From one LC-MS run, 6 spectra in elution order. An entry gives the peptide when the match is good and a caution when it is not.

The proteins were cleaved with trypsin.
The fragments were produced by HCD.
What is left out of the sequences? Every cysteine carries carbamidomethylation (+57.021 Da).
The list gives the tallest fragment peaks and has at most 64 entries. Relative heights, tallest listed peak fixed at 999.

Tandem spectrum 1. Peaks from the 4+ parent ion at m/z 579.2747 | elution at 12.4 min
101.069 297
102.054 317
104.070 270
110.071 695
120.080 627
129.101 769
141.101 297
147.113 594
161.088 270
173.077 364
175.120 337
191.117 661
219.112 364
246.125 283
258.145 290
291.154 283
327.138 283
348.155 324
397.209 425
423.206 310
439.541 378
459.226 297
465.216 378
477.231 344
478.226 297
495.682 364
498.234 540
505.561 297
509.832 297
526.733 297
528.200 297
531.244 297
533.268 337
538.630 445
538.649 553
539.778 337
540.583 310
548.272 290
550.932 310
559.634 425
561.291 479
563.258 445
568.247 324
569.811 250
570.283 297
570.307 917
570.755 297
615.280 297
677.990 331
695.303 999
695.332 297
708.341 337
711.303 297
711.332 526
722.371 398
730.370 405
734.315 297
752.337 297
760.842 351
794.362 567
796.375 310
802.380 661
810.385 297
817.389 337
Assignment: AFQYHSKE(me)QQCVVM(ox)AENSK (0.25); AFQYHSK(me)EQQCVVM(ox)AENSK (0.10)
The doubt is over which residue is modified.
Observed mass: 2313.070 Da
Peaks accounted for for the leading candidate: y6 at 695.303, y1-H2O at 129.101, immonium H at 110.071, a2 at 191.117, immonium F at 120.080, y1 at 147.113, y7 at 794.362, y7-CH4SO at 730.370, b2 at 219.112, b12++ at 760.842, y4 at 477.231, y6++ at 348.155, immonium E at 102.054, b7-NH3++ at 423.206, b13+++ at 540.583, y4-H2O at 459.226, y5-NH3 at 531.244, b11++ at 711.303, b6 at 734.315, b12-NH3++ at 752.337, b13++ at 810.385, y5 at 548.272

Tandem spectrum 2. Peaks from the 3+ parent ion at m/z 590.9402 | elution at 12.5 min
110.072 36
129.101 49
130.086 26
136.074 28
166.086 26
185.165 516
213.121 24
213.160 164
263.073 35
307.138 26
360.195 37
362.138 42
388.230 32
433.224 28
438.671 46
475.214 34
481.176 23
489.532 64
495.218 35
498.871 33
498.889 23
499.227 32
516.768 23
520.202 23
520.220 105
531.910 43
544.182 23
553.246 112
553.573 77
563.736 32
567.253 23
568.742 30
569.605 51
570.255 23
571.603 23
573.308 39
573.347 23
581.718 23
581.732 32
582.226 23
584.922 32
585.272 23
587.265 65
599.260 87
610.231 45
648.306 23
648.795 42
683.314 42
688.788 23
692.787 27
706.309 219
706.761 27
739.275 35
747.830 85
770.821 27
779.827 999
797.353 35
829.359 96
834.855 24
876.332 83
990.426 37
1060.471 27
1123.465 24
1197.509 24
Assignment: LVM(ox)DVAHIHEE(me)CCK (0.85)
PTMs: oxidation on M3 and methylation on E11
Calculated mass: 1769.7899 Da
Mass error: +5.0 ppm
Matched intensity: 71%
Observed mass: 1769.799 Da
Peaks accounted for: y12++ at 779.827, a2 at 185.165, y11++ at 706.309, b2 at 213.160, y13+++ at 553.246, y12+++ at 520.220, y13++ at 829.359, y9++ at 599.260, y12-CH4SO++ at 747.830, y6 at 876.332, precursor-CH4SO+++ at 569.605, y1-H2O at 129.101, y6++ at 438.671, y4 at 610.231, VM(ox)D internal at 362.138, y10++ at 648.795, b3 at 360.195, immonium H at 110.072, y7++ at 495.218, y5 at 739.275, y8++ at 563.736, y12-H2O++ at 770.821, y1-NH3 at 130.086, y9 at 1197.509, b9++ at 516.768

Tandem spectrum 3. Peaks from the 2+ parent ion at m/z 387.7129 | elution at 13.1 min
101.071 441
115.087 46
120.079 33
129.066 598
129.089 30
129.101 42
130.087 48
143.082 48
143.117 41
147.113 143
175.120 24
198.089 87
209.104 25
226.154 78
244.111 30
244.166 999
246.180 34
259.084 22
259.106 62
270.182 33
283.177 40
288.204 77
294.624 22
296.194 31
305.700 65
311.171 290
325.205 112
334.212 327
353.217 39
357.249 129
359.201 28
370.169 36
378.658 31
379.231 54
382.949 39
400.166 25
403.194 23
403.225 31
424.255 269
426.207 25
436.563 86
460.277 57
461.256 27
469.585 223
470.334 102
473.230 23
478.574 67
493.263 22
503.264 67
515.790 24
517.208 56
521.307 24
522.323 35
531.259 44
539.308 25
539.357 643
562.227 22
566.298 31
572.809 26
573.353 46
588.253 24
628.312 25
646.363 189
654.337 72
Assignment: GCLSLPK (0.40)
Observed mass: 773.411 Da
Peaks accounted for: y2 at 244.166, y5-H2O at 539.357, y1 at 147.113, y3 at 357.249, y2-H2O at 226.154, a5 at 503.264, y1-NH3 at 130.087, b5 at 531.259, y1-H2O at 129.101, y5-H2O++ at 270.182, y6++ at 359.201, b4-H2O at 400.166, b6 at 628.312

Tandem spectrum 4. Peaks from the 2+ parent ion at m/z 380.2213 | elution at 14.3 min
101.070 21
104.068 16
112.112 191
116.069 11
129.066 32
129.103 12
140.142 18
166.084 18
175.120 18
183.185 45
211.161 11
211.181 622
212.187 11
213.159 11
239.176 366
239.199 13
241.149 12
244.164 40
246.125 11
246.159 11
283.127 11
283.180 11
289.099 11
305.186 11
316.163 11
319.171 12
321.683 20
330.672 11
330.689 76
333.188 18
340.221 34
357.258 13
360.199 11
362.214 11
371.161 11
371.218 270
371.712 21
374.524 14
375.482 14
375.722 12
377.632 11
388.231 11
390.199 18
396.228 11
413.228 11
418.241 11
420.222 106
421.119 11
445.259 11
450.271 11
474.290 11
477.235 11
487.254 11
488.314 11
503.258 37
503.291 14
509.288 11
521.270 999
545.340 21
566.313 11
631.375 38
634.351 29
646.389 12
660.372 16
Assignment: (+26)-VLTSSAR (0.65)
Observed mass: 758.428 Da
Peaks accounted for: y5 at 521.270, a2 at 211.181, b2 at 239.176, precursor-H2O++ at 371.218, y4 at 420.222, y5-H2O at 503.258, b3 at 340.221, y6 at 634.351, precursor-NH3++ at 371.712, y1 at 175.120, y3 at 333.188, y2 at 246.159, y3-NH3 at 316.163

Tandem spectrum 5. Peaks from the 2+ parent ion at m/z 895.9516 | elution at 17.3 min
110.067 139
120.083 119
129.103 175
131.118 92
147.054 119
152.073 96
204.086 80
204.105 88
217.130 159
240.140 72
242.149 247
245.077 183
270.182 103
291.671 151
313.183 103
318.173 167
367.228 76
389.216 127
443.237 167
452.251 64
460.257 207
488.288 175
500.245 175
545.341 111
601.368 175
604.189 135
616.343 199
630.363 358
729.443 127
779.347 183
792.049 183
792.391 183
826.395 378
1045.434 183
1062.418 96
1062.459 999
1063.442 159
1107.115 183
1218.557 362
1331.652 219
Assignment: LQAFLGVPGEGQGCTSR(me) (0.35)
Observed mass: 1789.889 Da
Peaks accounted for: y10 at 1062.459, y12 at 1218.557, b6 at 630.363, b2 at 242.149, y13 at 1331.652, b4 at 460.257, y7 at 779.347, y10-NH3 at 1045.434, b4-NH3 at 443.237, b7 at 729.443, immonium F at 120.083, LGV internal at 270.182, b3 at 313.183

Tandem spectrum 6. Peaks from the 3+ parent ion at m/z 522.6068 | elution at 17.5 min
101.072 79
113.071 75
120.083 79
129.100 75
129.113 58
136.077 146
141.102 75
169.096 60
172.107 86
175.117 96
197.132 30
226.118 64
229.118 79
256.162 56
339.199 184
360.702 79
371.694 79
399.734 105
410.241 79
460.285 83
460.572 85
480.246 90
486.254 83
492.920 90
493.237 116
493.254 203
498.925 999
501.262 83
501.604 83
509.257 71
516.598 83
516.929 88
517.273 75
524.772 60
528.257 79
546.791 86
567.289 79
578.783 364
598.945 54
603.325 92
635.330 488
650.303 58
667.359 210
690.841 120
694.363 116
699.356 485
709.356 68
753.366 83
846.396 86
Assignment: APQLTSPELM(ox)ALTR with a sodium ion in place of a proton (+21.982 Da); the site is not settled (0.90)
Observed mass: 1564.799 Da
Peaks accounted for: y13+++ at 498.925, y11++ at 635.330, y12++ at 699.356, y10++ at 578.783, y12-CH4SO++ at 667.359, PQL internal at 339.199, y12-NH3++ at 690.841, y1 at 175.117, y11-CH4SO++ at 603.325, precursor-NH3+++ at 516.929, b8 at 846.396, y4 at 460.285, precursor-H2O+++ at 516.598, y6++ at 360.702, b4 at 410.241, y9++ at 528.257, a2 at 141.102, b2 at 169.096, immonium R at 129.113